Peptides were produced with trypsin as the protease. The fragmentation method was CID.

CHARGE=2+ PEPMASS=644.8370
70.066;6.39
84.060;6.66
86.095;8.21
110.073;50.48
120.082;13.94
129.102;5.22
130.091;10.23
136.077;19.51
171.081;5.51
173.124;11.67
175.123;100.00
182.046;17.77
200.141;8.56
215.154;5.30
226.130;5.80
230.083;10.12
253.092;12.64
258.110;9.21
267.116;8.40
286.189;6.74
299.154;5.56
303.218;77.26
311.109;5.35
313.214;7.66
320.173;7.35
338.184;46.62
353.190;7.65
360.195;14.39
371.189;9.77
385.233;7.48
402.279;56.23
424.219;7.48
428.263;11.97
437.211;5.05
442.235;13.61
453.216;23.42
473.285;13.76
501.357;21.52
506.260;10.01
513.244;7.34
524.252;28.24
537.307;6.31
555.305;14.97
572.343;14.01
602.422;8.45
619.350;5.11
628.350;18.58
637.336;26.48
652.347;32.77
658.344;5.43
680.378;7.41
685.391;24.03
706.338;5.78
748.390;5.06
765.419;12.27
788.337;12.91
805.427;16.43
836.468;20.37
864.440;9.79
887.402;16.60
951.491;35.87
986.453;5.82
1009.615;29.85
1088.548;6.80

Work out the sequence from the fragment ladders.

The precursor ion (m/z 644.8370, charge 2+) has a neutral mass of 1287.659 Da.

y ladder, read from the C-terminal end, beginning with water plus a proton (19.018):
y1 175.123: +156.105 = R
y2 303.218: +128.095 = K
y3 402.279: +99.061 = V
y4 501.357: +99.078 = V
y5 652.347: +150.990 = C(+47.98)
y6 765.419: +113.072 = L/I
y7 836.468: +71.049 = A
y8 951.491: +115.023 = D
y9 1088.548: +137.057 = H
From the final y ion to the whole peptide (MH+): 200.12 = a mass that would fit L/I + S, or T + V

b ions: N-terminus first, starting mass one proton (1.007):
b? 338.184: +337.177 = a gap of unknown composition
b? 453.216: +115.032 = D
b? 524.252: +71.036 = A
b? 637.336: +113.084 = L/I
b? 788.337: +151.001 = C(+47.98)
b? 887.402: +99.065 = V
b? 986.453: +99.051 = V
From the last b ion to the whole peptide (MH+, less water): 284.20 = a mass that would fit K + R

What the steps support is [200.12 Da]HDALC(+47.98)VVKR; they leave the rest open. Mass does not tell L from I, so L stands for either.

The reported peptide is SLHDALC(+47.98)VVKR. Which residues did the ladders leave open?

200.12: SL, 200.116 by calculation
The whole peptide comes to 1287.661 Da, against 1287.659 measured.

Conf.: highly likely, 90%
Identified fragments:
mz,ion
175.123,y1
303.218,y2
402.279,y3
501.357,y4
652.347,y5
765.419,y6
836.468,y7
951.491,y8
1088.548,y9
338.184,b3
453.216,b4
524.252,b5
637.336,b6
788.337,b7
887.402,b8
986.453,b9
286.189,y2-NH3
748.390,y6-NH3
320.173,b3-H2O
253.092,int HD
86.095,immonium L/I
110.073,immonium H